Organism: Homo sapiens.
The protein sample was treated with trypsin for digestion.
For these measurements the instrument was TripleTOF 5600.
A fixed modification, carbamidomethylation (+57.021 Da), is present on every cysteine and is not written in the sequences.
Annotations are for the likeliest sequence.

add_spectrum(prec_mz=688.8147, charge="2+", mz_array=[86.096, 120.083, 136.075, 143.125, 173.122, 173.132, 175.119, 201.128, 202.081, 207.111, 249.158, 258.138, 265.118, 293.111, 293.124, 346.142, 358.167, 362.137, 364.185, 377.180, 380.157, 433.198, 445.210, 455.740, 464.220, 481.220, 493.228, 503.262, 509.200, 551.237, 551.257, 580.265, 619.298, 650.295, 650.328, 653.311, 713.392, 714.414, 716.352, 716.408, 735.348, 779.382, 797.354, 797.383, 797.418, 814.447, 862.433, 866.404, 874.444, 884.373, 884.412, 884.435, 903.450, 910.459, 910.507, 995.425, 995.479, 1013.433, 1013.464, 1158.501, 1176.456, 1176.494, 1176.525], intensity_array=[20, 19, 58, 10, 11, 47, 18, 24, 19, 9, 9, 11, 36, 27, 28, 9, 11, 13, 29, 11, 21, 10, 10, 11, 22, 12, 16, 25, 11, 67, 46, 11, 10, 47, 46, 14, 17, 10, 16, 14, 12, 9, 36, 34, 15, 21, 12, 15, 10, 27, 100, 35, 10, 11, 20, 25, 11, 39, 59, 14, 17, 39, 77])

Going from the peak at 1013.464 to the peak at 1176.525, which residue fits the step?
A difference of 163.061 is observed; it matches tyrosine (Y), residue mass 163.063.

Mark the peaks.
175.119: y1 +R; 377.180: y3 +SD; 551.237: y5 +SS; 797.383: y7 +FV; 884.412: y8 +S; 1013.464: y9 +E; 1176.525: y10 +Y; 364.185: b3 +SLY; 493.228: b4 +E; 580.265: b5 +S; 779.382: y7-H2O; 866.404: y8-H2O; 995.425: y9-H2O; 1158.501: y10-H2O; 173.132: a2; 265.118: int. YE-CO; 293.111: int. YE; 86.096: immonium L/I; 120.083: immonium F; 136.075: immonium Y

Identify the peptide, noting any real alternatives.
{"SLYESFVSSSDR": "very strong, 99%"}

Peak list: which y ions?
y1, y3, y5, y7, y8, y9 and y10.

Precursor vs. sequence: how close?
Against the calculated m/z of 688.8201, the error is -7.8 ppm.

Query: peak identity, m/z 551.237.
Peak m/z 551.237 -> y5: the last 5 residues (SSSDR), charge 1+.

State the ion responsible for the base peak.
m/z 884.412 is labelled y8, which refers to the last 8 residues (SFVSSSDR), charge 1+.